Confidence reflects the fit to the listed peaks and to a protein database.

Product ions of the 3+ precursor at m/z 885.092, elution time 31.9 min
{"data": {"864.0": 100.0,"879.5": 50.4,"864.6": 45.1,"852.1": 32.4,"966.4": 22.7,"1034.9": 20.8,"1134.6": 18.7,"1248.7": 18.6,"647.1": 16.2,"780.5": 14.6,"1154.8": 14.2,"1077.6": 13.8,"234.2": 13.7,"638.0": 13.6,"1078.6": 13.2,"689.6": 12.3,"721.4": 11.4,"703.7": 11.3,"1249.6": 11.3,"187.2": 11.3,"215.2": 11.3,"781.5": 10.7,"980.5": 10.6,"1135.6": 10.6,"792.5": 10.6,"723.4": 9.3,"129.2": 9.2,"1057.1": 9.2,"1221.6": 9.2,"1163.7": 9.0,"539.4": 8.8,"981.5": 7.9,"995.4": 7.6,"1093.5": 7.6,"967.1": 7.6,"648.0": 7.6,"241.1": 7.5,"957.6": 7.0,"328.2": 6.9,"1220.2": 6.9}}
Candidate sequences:
* DVIEEHGPSEKAINGPTSASGDDISK: 0.99
Modified residues: none | Matched intensity: 55% | Backbone bonds with an ion: 16 of 25 | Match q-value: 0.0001 | Residues the ladder does not order: D1-V2, P8-E10, S20-I24, S25-K26
Fragment assignments: 234.2 [y2 +SK]; 721.4 [y7]; 792.5 [y8 +A]; 879.5 [y9 +S]; 980.5 [y10 +T]; 1077.6 [y11 +P]; 539.4 [y11²⁺]; 1134.6 [y12 +G]; 1248.7 [y13 +N]; 966.4 [y20²⁺]; 1034.9 [y21²⁺ +H]; 1163.7 [y23²⁺ +EE]; 1220.2 [y24²⁺ +I]; 215.2 [b2 +DV]; 328.2 [b3 +I]; 723.4 [b6 +EEH]; 780.5 [b7 +G]; 1093.5 [b10 +PSE]; 1221.6 [b11 +K]; 647.1 [b12²⁺ +A]; 703.7 [b13²⁺ +I]; 129.2 [y1-H2O]; 187.2 [a2]; 981.5 [y10 isotope]; 1135.6 [y12 isotope]; 1249.6 [y13 isotope]

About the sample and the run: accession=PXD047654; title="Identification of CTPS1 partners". The biological material was derived from Homo sapiens. Sample details: strain: HEK293T; material: cells; extract: GFP-Trap immunoprecipitate, on-bead tryptic digest. The digestion used trypsin. Acquisition details: instrument Orbitrap Fusion, fragmentation HCD. Fragment m/z values are accurate only to about 0.5.